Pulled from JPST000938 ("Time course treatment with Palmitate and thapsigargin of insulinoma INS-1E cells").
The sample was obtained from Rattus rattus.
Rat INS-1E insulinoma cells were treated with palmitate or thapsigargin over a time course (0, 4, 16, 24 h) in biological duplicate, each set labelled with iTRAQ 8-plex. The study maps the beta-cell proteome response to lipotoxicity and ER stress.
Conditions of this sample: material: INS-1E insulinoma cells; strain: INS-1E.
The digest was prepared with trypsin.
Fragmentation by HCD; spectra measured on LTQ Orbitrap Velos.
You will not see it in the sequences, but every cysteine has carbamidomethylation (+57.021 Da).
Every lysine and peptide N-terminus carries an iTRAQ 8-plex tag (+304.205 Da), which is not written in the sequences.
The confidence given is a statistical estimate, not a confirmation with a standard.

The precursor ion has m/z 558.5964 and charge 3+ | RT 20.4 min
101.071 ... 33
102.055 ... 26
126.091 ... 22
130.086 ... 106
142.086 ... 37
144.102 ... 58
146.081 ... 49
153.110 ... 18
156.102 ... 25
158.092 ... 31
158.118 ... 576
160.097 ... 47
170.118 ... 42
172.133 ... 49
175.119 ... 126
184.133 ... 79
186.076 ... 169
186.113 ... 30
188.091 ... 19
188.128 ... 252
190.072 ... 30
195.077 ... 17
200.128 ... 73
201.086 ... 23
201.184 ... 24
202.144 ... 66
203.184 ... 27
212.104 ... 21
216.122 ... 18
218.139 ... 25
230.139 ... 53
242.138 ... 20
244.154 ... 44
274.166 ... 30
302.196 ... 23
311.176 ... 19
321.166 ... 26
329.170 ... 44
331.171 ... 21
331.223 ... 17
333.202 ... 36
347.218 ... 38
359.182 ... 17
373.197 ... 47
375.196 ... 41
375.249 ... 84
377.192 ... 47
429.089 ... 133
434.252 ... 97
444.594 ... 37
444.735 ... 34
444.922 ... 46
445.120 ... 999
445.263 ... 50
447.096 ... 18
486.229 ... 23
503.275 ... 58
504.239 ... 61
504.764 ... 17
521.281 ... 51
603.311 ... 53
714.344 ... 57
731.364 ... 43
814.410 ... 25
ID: ESM[+15.9949]QM[+15.9949]QVEAER
Certainty: fairly confident, 90%
Next best: none found
Molecular formula: C59[13C]7H112N19[15N]O26S2
Intensity explained: 16%
Bond coverage: 7 of 10
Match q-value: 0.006
Explained peaks:
101.071 ... 33 (imm. Q)
102.055 ... 26 (imm. E)
126.091 ... 22 (?)
130.086 ... 106 (?)
142.086 ... 37 (?)
144.102 ... 58 (?)
146.081 ... 49 (?)
153.110 ... 18 (?)
156.102 ... 25 (?)
158.092 ... 31 (y1-NH3)
158.118 ... 576 (?)
160.097 ... 47 (?)
170.118 ... 42 (?)
172.133 ... 49 (?)
175.119 ... 126 (y1)
184.133 ... 79 (?)
186.076 ... 169 (?)
186.113 ... 30 (?)
188.091 ... 19 (?)
188.128 ... 252 (?)
190.072 ... 30 (?)
195.077 ... 17 (?)
200.128 ... 73 (?)
201.086 ... 23 (?)
201.184 ... 24 (?)
202.144 ... 66 (?)
203.184 ... 27 (?)
212.104 ... 21 (?)
216.122 ... 18 (?)
218.139 ... 25 (?)
230.139 ... 53 (?)
242.138 ... 20 (?)
244.154 ... 44 (?)
274.166 ... 30 (?)
302.196 ... 23 (?)
311.176 ... 19 (?)
321.166 ... 26 (?)
329.170 ... 44 (?)
331.171 ... 21 (?)
331.223 ... 17 (?)
333.202 ... 36 (?)
347.218 ... 38 (?)
359.182 ... 17 (?)
373.197 ... 47 (?)
375.196 ... 41 (y3)
375.249 ... 84 (?)
377.192 ... 47 (?)
429.089 ... 133 (?)
434.252 ... 97 (b1)
444.594 ... 37 (?)
444.735 ... 34 (?)
444.922 ... 46 (?)
445.120 ... 999 (?)
445.263 ... 50 (?)
447.096 ... 18 (?)
486.229 ... 23 (y4-H2O)
503.275 ... 58 (b2-H2O)
504.239 ... 61 (y4)
504.764 ... 17 (?)
521.281 ... 51 (b2)
603.311 ... 53 (y5)
714.344 ... 57 (y6-NH3)
731.364 ... 43 (y6)
814.410 ... 25 (y7-CH4SO)